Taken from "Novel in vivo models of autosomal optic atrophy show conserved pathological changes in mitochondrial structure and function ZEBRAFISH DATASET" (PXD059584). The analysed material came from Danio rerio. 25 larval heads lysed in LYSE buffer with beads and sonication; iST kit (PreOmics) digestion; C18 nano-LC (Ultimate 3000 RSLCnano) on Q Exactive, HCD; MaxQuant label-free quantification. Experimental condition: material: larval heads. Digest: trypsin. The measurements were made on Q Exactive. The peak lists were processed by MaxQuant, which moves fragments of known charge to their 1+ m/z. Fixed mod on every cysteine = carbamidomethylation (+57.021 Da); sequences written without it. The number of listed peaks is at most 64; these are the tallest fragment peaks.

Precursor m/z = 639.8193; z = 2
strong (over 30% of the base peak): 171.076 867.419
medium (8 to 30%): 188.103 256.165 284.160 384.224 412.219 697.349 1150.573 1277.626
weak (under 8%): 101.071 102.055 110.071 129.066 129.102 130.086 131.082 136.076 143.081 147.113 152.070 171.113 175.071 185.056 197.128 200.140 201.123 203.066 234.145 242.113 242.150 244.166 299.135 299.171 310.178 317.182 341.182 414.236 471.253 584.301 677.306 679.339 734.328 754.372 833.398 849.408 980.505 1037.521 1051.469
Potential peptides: {"GAP(ox)GLP(ox)GP(ox)P(ox)GPP(ox)GK": "75%", "anything else": "25%"}
Measured neutral mass: 1277.624 Da
Peak assignments:
867.419	y9
171.076	int. P(ox)G
1150.573	y12
697.349	y7
284.160	int. P(ox)GL
384.224	a5
412.219	b5
414.236	y4
299.135	b4
754.372	y8
129.102	y1-H2O
980.505	y10
143.081	int. P(ox)G-CO
147.113	y1
1037.521	y11
317.182	y3
101.071	a2
130.086	y1-NH3
129.066	b2
341.182	int. GLP(ox)G
471.253	y5
242.113	b3
584.301	y6
299.171	y3-H2O
171.113	int. GL